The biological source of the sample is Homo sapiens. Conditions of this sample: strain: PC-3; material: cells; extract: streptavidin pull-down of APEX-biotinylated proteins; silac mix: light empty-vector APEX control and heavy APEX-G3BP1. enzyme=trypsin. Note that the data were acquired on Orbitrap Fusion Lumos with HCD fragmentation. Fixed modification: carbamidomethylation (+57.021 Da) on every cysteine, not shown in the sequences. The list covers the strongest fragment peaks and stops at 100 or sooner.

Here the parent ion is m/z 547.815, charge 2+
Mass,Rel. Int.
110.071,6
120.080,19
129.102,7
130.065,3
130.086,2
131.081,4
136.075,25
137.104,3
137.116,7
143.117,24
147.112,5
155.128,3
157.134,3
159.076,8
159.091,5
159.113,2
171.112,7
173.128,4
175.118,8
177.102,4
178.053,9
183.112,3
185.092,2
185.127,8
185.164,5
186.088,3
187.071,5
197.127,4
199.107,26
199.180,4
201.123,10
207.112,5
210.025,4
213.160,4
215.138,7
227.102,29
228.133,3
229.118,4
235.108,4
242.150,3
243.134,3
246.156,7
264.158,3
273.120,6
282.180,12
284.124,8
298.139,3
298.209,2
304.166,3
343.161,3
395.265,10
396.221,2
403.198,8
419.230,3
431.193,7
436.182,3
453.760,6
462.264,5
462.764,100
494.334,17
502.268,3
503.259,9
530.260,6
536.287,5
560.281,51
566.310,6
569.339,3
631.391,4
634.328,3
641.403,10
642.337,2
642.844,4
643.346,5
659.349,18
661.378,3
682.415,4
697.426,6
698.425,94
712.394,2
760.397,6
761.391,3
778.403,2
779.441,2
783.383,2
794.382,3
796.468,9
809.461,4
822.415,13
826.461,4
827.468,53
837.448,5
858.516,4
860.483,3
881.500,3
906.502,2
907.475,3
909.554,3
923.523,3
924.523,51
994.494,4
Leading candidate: AVPEGFVIPR[+10.0083]
Assignment confidence: confident, 99%
Next best: none close
Mods: a heavy SILAC label on R10
Chemical formula: C45[13C]6H81N9[15N]4O13
Bond coverage: 8 of 9
Measured neutral mass: 1093.615 Da
Assigned peaks: 120.080 is imm F, 143.117 is a2, 159.076 is internal EG-CO, 171.112 is b2, 185.127 is y1, 185.164 is internal VI-CO, 187.071 is internal EG, 197.127 is internal VP, 199.107 is internal PE-CO, 213.160 is internal VI, 227.102 is internal PE, 282.180 is y2, 284.124 is internal PEG, 304.166 is internal GFV, 395.265 is y3, 431.193 is internal PEGF, 453.760 is y8-H2O^2+, 462.764 is y8^2+, 494.334 is y4, 530.260 is internal PEGFV, 641.403 is y5, 643.346 is internal PEGFVI, 698.425 is y6, 809.461 is y7-H2O, 827.468 is y7, 906.502 is y8-H2O, 924.523 is y8